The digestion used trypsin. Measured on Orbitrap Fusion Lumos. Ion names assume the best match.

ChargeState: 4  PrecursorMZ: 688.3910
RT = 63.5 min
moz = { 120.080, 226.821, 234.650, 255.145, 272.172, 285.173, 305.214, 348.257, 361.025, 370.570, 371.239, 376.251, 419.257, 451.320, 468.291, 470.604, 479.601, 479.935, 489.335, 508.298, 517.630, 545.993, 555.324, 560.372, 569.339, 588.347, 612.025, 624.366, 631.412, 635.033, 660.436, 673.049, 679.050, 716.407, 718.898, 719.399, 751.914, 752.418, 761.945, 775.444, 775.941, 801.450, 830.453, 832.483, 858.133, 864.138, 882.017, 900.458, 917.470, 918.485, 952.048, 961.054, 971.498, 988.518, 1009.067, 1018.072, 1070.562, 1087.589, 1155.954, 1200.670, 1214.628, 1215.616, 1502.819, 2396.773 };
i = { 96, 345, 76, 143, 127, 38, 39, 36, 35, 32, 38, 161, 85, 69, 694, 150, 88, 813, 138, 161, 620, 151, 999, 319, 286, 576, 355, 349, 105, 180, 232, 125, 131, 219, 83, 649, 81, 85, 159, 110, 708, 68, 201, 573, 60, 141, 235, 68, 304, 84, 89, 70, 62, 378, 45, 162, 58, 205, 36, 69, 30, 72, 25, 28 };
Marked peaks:
Imm-F	120.08
y_4++	234.65
y_2-NH3	255.15
y_2	272.17
y_5++	285.17
intact tag	305.21
y_3	371.24
y_4	468.29
b_7+++	479.94
b_8+++	517.63
b_9+++	555.32
y_5	569.34
b_10+++	588.35
b_11+++	612.03
b_13+++	679.05
y_6	716.41
b_7++	719.40
b_8++	775.94
y_7	830.45
b_9++	832.48
b_10++	882.02
y_8-NH3	900.46
b_12-H2O++	952.05
b_12++	961.05
y_9-NH3	971.50
y_9	988.52
b_13-H2O++	1009.07
b_13++	1018.07
y_10-NH3	1070.56
y_10	1087.59
y_11	1200.67
Top candidate: [TMTpro]-RDK[TMTpro]EGNEIIVASNFTPVPR [very strong]
PTMs: a TMTpro tag on the N-terminus and a TMTpro tag on K3
Elemental formula: C109[13C]14H202N30[15N]4O36
Theoretical neutral mass: 2749.5372 Da
Mass error: -0.8 ppm
Intensity explained: 68%
Backbone bonds with an ion: 11 of 18
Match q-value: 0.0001
Neutral mass: 2749.535 Da
Residues whose order the peaks leave open: R1-E7, P18-R19